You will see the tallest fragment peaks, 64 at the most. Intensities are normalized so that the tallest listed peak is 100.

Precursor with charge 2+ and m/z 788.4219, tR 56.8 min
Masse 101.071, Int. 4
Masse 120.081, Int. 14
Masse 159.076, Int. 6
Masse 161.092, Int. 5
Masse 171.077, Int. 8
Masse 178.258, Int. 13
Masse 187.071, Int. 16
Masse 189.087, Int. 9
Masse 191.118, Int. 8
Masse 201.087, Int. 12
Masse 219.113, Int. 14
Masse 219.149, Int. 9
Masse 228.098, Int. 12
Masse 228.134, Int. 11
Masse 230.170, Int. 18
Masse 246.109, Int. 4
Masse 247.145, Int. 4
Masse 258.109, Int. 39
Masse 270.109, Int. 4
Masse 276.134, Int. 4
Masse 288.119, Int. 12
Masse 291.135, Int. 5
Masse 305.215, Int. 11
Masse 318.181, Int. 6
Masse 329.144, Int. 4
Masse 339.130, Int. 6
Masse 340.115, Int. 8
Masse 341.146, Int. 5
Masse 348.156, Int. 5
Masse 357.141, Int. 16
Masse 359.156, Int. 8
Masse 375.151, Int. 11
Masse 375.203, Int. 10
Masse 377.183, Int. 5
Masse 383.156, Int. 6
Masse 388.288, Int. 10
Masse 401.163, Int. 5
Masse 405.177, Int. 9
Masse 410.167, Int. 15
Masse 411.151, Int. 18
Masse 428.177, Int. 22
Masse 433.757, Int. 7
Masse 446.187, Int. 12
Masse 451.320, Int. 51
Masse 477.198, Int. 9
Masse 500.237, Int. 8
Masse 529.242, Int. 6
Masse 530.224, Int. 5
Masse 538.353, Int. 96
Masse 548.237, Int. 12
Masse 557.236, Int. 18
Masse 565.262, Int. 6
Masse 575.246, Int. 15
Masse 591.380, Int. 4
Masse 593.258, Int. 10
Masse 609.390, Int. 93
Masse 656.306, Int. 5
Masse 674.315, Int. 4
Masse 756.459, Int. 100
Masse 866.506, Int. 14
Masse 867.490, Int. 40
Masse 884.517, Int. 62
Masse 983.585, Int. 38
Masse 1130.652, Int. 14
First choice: STGEAFVQFASK(tmtpro) (confidence 99%)
Formula: C65[13C]7H111N15[15N]2O22 | Cleavages seen: 10 of 11 | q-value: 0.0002 | Protein's organism: Mus musculus | Observed mass: 1574.829 Da
Ions assigned: Imm-Q 101.071 | Imm-F 120.081 | internal-TG 159.076 | a2 161.092 | b2-H2O 171.077 | internal-GE 187.071 | b2 189.087 | internal-AF-CO 191.118 | internal-EA 201.087 | internal-AF 219.113 | internal-FV-CO 219.149 | b3-H2O 228.098 | internal-VQ 228.134 | b3 246.109 | internal-FV 247.145 | internal-GEA 258.109 | internal-TGE-H2O 270.109 | internal-QF 276.134 | internal-TGE 288.119 | intact tag 305.215 | internal-AFV 318.181 | internal-EAF 348.156 | b4-H2O 357.141 | internal-TGEA 359.156 | b4 375.151 | internal-FVQ 375.203 | internal-GEAF 405.177 | b5-H2O 428.177 | b5 446.187 | y1 451.320 | y2 538.353 | a6 565.262 | b6-H2O 575.246 | y3-H2O 591.380 | b6 593.258 | y3 609.390 | b7-H2O 674.315 | y4 756.459 | y5-H2O 866.506 | y5-NH3 867.490 | y5 884.517 | y6 983.585 | y7 1130.652

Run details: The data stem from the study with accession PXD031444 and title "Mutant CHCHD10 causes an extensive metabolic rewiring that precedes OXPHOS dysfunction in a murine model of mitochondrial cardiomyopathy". The sample originates from Mus musculus. The sample: material: heart. Enzyme: trypsin. MS2 spectra: HCD, acquired on Orbitrap Fusion Lumos.